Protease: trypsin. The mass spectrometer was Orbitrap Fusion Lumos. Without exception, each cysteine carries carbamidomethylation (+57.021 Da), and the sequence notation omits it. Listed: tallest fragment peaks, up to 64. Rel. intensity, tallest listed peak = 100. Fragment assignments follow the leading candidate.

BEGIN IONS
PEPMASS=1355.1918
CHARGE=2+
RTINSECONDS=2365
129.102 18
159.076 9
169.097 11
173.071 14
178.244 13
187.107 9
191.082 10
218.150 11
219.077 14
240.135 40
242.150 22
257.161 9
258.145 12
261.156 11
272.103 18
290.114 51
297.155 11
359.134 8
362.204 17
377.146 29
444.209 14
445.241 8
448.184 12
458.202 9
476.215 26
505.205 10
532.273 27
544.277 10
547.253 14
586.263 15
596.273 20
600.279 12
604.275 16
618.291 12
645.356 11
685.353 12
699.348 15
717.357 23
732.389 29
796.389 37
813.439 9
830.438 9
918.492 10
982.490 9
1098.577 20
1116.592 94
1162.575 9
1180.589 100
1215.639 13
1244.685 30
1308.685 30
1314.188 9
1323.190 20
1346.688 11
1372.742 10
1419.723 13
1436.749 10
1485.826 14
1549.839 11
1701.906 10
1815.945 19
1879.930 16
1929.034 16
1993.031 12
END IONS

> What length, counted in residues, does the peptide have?
The peptide has 25 residues.

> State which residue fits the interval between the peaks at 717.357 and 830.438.
The gap is 113.081, which matches leucine or isoleucine (L/I), residue mass 113.084.

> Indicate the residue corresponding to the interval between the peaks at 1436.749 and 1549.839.
Here the gap is 113.090, a match for leucine or isoleucine (L/I) with its residue mass of 113.084.

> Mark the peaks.
129.102 y1-H2O, 159.076 int(SA), 169.097 b2-H2O, 187.107 b2, 240.135 b3-H2O, 242.150 int(LQ), 257.161 int(QK), 258.145 b3, 261.156 y2, 290.114 int(AW[+31.9898]), 359.134 int(SAW[+31.9898]-H2O), 362.204 y3, 377.146 int(SAW[+31.9898]), 444.209 int(INSE), 445.241 y4-CH4SO, 448.184 int(SAW[+31.9898]A), 458.202 b4-H2O, 476.215 b4, 532.273 y5-CH4SO, 547.253 b5, 586.263 b6-H2O, 596.273 y5, 604.275 b6, 645.356 y6-CH4SO, 699.348 b7-H2O, 717.357 b7, 732.389 y7-CH4SO, 796.389 y7, 830.438 b8, 918.492 y9-CH4SO, 982.490 y9, 1116.592 y11-CH4SO, 1162.575 y11-H2O, 1180.589 y11, 1244.685 y12-CH4SO, 1308.685 y12, 1323.190 prec-CH4SO^2, 1346.688 prec-NH3^2, 1372.742 y13-CH4SO, 1419.723 y13-NH3, 1436.749 y13, 1485.826 y14-CH4SO, 1549.839 y14, 1701.906 y16-CH4SO, 1815.945 y17-CH4SO, 1879.930 y17, 1929.034 y18-CH4SO, 1993.031 y18

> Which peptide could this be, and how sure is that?
VSAW[+31.9898]AGIINSELQKPTSVSLSM[+15.9949]TNK
Estimated probability: 90%